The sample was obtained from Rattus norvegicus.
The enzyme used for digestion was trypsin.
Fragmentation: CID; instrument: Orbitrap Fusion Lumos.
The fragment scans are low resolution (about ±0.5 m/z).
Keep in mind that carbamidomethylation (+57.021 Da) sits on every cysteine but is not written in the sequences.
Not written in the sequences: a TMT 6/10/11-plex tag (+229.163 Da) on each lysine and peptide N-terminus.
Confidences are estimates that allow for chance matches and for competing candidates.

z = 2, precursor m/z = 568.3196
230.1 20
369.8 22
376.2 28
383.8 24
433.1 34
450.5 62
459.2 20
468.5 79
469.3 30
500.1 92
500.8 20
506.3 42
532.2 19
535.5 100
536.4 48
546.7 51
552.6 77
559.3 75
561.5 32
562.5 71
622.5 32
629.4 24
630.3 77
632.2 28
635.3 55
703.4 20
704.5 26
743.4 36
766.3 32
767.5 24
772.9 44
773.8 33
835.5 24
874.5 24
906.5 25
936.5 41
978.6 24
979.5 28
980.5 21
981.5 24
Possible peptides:
1) ATVEIMSR (near certain)
Elemental formula: C45[13C]4H87N12[15N]O15S | Calculated mass: 1134.6270 Da | Cleavages seen: 5 of 7 | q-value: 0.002 | Source protein: Kynurenine/alpha-aminoadipate aminotransferase, mitochondrial (Aadat, Q64602) | Location: 21-28 | Precursor neutral mass: 1134.625 Da | Order taken from the database: T2-V3, S7-R8
Marked peaks:
- y3-NH3, 376.2
- y4, 506.3
- parent-H2O²⁺, 559.3
- b4, 630.3
- y5, 635.3
- b5, 743.4
- y7, 835.5
- b6, 874.5